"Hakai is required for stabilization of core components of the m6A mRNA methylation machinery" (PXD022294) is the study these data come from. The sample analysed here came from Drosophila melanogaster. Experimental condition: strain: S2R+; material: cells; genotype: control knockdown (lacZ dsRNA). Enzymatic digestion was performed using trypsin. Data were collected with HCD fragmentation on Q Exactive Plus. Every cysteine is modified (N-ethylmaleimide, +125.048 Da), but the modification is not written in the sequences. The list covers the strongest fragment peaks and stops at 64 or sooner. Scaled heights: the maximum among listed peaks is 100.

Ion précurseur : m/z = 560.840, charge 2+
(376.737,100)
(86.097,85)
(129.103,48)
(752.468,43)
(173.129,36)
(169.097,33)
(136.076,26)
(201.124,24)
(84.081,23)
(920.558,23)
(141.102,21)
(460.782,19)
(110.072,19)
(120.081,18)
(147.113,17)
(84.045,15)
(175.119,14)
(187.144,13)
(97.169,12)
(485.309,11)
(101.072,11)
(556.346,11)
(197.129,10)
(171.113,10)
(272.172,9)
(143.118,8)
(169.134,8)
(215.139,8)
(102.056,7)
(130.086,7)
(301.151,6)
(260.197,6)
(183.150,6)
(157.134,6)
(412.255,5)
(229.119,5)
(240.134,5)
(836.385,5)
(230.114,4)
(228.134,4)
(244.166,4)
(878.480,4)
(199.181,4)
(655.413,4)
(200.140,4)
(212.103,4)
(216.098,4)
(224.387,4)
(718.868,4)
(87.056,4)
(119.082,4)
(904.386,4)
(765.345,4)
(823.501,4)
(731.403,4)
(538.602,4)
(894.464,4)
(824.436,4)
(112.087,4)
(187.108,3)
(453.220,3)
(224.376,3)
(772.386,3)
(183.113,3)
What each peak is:
* 147.113 = y1
* 260.197 = y2
* 485.309 = y4
* 556.346 = y5
* 655.413 = y6
* 752.468 = y7
* 376.737 = y7^2
* 823.501 = y8
* 412.255 = y8^2
* 920.558 = y9
* 460.782 = y9^2
* 201.124 = b2
* 129.103 = y1-18
* 130.086 = y1-17
* 183.113 = b2-18
* 173.129 = a2
* 141.102 = int. PA-28
* 143.118 = int. VA-28
* 169.097 = int. PA
* 169.134 = int. VP-28
* 171.113 = int. VA
* 197.129 = int. VP
* 84.045 = imm(Q-17)
* 84.081 = imm(K-17)
* 86.097 = imm(L/I)
* 101.072 = imm(Q)
Possible sequences: {"TVPAPVAPQIK": "99%"}
Modifications: none | Monoisotopic mass: 1119.6652 Da | Matched intensity: 70% | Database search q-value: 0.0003 | Source protein: Chromosome transmission fidelity 4 (Ctf4, Q494K2) | Location: 376-386 | Measured neutral mass: 1119.665 Da | Order taken from the database: T1-V2, P8-Q9